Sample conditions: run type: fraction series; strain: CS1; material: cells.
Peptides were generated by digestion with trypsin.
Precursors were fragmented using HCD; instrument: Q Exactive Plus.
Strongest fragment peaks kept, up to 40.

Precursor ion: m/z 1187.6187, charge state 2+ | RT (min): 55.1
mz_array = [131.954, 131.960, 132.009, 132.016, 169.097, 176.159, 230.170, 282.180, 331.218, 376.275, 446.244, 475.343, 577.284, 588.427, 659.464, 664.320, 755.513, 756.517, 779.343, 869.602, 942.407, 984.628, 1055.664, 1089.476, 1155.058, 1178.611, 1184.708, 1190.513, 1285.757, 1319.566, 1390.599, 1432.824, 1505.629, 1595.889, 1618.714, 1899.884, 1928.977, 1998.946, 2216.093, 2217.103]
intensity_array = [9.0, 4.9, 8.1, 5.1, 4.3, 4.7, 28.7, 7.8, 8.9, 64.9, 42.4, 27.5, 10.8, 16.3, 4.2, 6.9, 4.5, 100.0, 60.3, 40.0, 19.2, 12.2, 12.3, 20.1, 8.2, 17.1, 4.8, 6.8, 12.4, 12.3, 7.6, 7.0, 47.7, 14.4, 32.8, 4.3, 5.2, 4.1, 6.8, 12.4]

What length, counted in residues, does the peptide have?
It contains 17 residues.

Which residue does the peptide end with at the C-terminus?
Lysine, i.e. K.

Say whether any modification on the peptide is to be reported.
Yes, it carries a TMT 6/10/11-plex tag on the N-terminus and a TMT 6/10/11-plex tag on K17.

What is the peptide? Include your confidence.
[TMT6plex]-TDMSDYFTEADIPALVK[TMT6plex] (99%)

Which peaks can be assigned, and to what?
internal-PA = 169.097, cleaved tag = 230.170, internal-IPA = 282.180, b1 = 331.218, y1 = 376.275, b2 = 446.244, y2 = 475.343, b3 = 577.284, y3 = 588.427, y4 = 659.464, b4 = 664.320, y5 = 756.517, b5 = 779.343, y6 = 869.602, b6 = 942.407, y7 = 984.628, y8 = 1055.664, b7 = 1089.476, prec-H2O++ = 1178.611, y9 = 1184.708, b8 = 1190.513, y10 = 1285.757, b9 = 1319.566, b10 = 1390.599, y11 = 1432.824, b11 = 1505.629, y12 = 1595.889, b12 = 1618.714, b15 = 1899.884, y15 = 1928.977, b16 = 1998.946

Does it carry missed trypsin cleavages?
Zero.

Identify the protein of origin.
Alcohol dehydrogenase (DQK91_04400, A0A6P1ZLB7), residues 352 to 368.